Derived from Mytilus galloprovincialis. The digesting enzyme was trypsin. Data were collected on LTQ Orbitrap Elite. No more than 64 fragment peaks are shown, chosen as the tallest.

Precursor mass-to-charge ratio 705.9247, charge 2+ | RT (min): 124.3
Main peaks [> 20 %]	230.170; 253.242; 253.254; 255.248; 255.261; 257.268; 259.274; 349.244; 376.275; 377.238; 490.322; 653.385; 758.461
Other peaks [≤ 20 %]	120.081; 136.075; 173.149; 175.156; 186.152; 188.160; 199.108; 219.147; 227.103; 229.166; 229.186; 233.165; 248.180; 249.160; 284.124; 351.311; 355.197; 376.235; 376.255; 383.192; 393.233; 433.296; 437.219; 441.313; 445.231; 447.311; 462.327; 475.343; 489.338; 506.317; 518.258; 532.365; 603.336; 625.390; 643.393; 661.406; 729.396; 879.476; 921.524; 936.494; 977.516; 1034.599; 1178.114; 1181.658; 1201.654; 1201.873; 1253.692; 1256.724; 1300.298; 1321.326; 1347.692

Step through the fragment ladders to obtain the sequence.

Precursor neutral mass is 1409.835 Da (m/z 705.9247, charge state 2+).

y series read C-terminus first; origin at water plus a proton (19.018):
y1 376.275: +357.257 = K(+229.16)
y2 475.343: +99.068 = V
y3 532.365: +57.022 = G
y4 661.406: +129.041 = E
y5 758.461: +97.055 = P
y6 921.524: +163.063 = Y
y7 1034.599: +113.075 = L/I
Intact peptide (MH+) less the final y ion: 376.24 = F with the terminal +229.16

Reading the b ions from the N-terminus, with a proton (1.007) as the start:
b1 377.238: +376.231 = F with the terminal +229.16
b2 490.322: +113.084 = L/I
b3 653.385: +163.063 = Y
b5 879.476: +226.091 = maybe E + P; order not shown
b6 936.494: +57.018 = G
Going from the last b ion to the whole peptide (MH+ minus water): 456.34 = maybe K(+229.16) + V; order not shown

The assignment is (tmt)-FLYPEGVK(tmt), and calculation gives its mass as 1409.832 Da. The ladders do not distinguish L from I.

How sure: confident
Assignments:
120.081: immonium F
136.075: immonium Y
230.170: whole tag
284.124: int(PEG)
349.244: a1
376.275: y1
377.238: b1
383.192: int(PEGV)
462.327: a2
475.343: y2
490.322: b2
532.365: y3
625.390: a3
643.393: y4-H2O
653.385: b3
661.406: y4
758.461: y5
879.476: b5
921.524: y6
936.494: b6
1034.599: y7